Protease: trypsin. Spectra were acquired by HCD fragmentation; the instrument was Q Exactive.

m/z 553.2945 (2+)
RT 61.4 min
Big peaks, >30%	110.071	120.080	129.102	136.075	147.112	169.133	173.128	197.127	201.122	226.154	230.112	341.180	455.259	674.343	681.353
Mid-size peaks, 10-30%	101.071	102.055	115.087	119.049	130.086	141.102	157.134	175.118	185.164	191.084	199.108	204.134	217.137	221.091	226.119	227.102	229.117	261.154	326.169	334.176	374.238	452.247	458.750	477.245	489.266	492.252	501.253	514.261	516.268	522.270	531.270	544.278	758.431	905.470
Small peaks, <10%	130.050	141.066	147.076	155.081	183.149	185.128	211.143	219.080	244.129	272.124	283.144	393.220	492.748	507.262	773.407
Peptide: SLM[+15.9949]AEAILNK
Probability correct: 90%
Modified residues: oxidation on M3; Intensity explained: 24%; Bonds covered: 5 of 9; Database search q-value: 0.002; Precursor neutral mass: 1104.574 Da; Residues the ladder does not order: S1-L2, A4-I7
Ion assignments: 147.112 is y1 | 261.154 is y2 | 374.238 is y3 | 758.431 is y7 | 905.470 is y8 | 201.122 is b2 | 129.102 is y1-H2O | 130.086 is y1-NH3 | 244.129 is y2-NH3 | 173.128 is a2 | 102.055 is immonium E